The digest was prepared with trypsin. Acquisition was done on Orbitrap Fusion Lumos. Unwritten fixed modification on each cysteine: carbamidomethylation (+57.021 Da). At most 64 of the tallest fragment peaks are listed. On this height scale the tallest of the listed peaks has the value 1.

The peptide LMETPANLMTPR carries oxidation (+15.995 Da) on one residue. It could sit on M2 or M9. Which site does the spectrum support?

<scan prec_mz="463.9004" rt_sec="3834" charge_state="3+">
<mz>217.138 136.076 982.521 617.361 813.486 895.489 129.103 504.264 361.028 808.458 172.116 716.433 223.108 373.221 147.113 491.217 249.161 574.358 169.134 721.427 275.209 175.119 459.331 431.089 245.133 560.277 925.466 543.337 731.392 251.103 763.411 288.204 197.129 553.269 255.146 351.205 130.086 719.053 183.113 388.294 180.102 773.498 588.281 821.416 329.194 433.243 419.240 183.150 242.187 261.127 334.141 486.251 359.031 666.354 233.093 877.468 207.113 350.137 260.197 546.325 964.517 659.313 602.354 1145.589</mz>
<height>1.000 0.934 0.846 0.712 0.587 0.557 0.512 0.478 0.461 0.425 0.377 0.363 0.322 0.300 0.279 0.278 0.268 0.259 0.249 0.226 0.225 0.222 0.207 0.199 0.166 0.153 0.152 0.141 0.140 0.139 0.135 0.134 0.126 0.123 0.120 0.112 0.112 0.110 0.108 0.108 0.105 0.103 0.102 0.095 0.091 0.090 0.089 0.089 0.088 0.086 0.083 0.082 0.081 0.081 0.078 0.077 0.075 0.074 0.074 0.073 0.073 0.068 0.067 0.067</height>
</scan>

The modification is on M2: LM(+15.99)ETPANLMTPR. Judged by b4 at 491.217, y4 at 504.264 and y6 at 731.392, the fit is to M2 and not to M9.

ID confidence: 99%
Labelled peaks:
mz,ion
175.119,y1
373.221,y3
504.264,y4
731.392,y6
261.127,b2
491.217,b4
588.281,b5
659.313,b6
255.146,y2-NH3
486.251,y4-H2O
982.521,y9-H2O
197.129,b2-CH4SO
560.277,a5
Probable second peptide in the scan: MLYSSSFDALKK (3+, m/z 463.91): y1 147.113, b2 245.133, y2 275.209, y3 388.294, y4 459.331, y5 574.358, y6 721.427, y7 808.458, y8 895.489, y10 1145.589